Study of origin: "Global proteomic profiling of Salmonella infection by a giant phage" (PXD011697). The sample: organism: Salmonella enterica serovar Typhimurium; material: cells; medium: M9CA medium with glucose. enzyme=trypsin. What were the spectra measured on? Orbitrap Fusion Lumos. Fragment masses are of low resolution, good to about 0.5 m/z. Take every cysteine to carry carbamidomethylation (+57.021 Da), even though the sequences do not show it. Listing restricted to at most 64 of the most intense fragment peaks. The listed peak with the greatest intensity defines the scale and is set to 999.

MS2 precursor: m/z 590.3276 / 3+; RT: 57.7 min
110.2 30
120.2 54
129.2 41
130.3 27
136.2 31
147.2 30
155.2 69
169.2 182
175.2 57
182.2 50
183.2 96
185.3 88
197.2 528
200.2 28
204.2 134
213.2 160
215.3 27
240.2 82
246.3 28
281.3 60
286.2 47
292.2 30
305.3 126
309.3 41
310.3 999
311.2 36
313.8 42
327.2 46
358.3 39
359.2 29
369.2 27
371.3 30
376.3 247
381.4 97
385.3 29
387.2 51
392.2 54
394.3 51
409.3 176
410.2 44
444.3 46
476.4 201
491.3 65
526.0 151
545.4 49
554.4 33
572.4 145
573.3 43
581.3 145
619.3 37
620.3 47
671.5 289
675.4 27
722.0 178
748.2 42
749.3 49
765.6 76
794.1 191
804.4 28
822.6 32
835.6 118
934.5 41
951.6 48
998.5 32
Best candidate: [+26.0157]-VGGSTYQVPVEVRPVR - strong
Precursor mass error: -1.2 ppm
Backbone bonds with an ion: 10 of 15
Residues the ladder does not order: Y6-Q7, P9-E11, V12-R13, P14-V15
Peak labels:
110.2 30 ?
120.2 54 ?
129.2 41 ?
130.3 27 ?
136.2 31 immonium Y
147.2 30 ?
155.2 69 a2
169.2 182 ?
175.2 57 y1
182.2 50 ?
183.2 96 b2
185.3 88 ?
197.2 528 ?
200.2 28 ?
204.2 134 ?
213.2 160 ?
215.3 27 ?
240.2 82 b3
246.3 28 ?
281.3 60 ?
286.2 47 ?
292.2 30 ?
305.3 126 ?
309.3 41 b4-H2O
310.3 999 b4-NH3
311.2 36 ?
313.8 42 ?
327.2 46 b4
358.3 39 ?
359.2 29 ?
369.2 27 ?
371.3 30 y3
376.3 247 ?
381.4 97 ?
385.3 29 ?
387.2 51 ?
392.2 54 ?
394.3 51 ?
409.3 176 ?
410.2 44 ?
444.3 46 ?
476.4 201 y8^2+
491.3 65 ?
526.0 151 y9^2+
545.4 49 ?
554.4 33 ?
572.4 145 b11^2+
573.3 43 ?
581.3 145 ?
619.3 37 ?
620.3 47 ?
671.5 289 y11^2+
675.4 27 ?
722.0 178 y12^2+
748.2 42 ?
749.3 49 ?
765.6 76 y13^2+
794.1 191 y14^2+
804.4 28 ?
822.6 32 y15^2+
835.6 118 ?
934.5 41 ?
951.6 48 y8
998.5 32 ?